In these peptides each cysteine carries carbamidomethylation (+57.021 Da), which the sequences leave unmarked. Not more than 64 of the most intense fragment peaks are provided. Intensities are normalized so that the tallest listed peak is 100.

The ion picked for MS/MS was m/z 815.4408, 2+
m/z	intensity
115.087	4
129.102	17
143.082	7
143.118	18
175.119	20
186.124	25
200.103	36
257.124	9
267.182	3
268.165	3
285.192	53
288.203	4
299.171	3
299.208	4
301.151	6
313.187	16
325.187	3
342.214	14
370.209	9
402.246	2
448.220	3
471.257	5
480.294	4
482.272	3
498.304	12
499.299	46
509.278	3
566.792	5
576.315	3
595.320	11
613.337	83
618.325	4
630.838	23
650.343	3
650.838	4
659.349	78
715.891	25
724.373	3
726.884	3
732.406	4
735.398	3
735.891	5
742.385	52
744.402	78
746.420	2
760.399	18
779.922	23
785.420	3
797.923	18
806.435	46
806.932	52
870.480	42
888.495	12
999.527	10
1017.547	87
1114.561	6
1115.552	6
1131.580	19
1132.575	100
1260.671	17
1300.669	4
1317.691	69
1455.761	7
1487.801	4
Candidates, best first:
1. AAGIGKDFKENPNLR	almost certain
Mods: none
Chemical formula: C71H116N22O22
Theoretical neutral mass: 1628.8635 Da
Precursor mass error: +2.2 ppm
Cleavages seen: 14 of 14
Source protein: Serine/threonine-protein kinase PRP4 homolog (PRP4K, Q13523)
Position in protein: 651-665
Observed mass: 1628.867 Da
Order not shown by the fragments: none
Fragment assignments:
115.087	4	a2+
129.102	17	?
143.082	7	b2+
143.118	18	?
175.119	20	y1+
186.124	25	int GK
200.103	36	b3+
257.124	9	?
267.182	3	?
268.165	3	?
285.192	53	a4+
288.203	4	y2+
299.171	3	int AGIG
299.208	4	int IGK
301.151	6	int GKD
313.187	16	b4+
325.187	3	int PNL
342.214	14	a5+
370.209	9	b5+
402.246	2	y3+
448.220	3	int GKDF
471.257	5	?
480.294	4	b6-H2O+
482.272	3	y4-NH3+
498.304	12	b6+
499.299	46	y4+
509.278	3	?
566.792	5	y9++
576.315	3	?
595.320	11	b7-H2O+
613.337	83	b7+
618.325	4	?
630.838	23	y10++
650.343	3	y11-H2O++
650.838	4	y11-NH3++
659.349	78	y11++
715.891	25	y12++
724.373	3	y6-H2O+
726.884	3	?
732.406	4	a8+
735.398	3	y13-H2O++
735.891	5	y13-NH3++
742.385	52	y6+
744.402	78	y13++
746.420	2	?
760.399	18	b8+
779.922	23	y14++
785.420	3	?
797.923	18	?
806.435	46	p-H2O++
806.932	52	p-NH3++
870.480	42	y7+
888.495	12	b9+
999.527	10	b10-H2O+
1017.547	87	b10+
1114.561	6	b11-NH3+
1115.552	6	y9-NH3+
1131.580	19	b11+
1132.575	100	y9+
1260.671	17	y10+
1300.669	4	y11-NH3+
1317.691	69	y11+
1455.761	7	b14+
1487.801	4	y13+

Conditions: Sampled organism(s): Homo sapiens. Sample conditions: strain: HEK293T; material: cells; treatment: MAGED2 wild type bait; genotype: MAGED2 wild type. Digest: trypsin. Frag. method: HCD.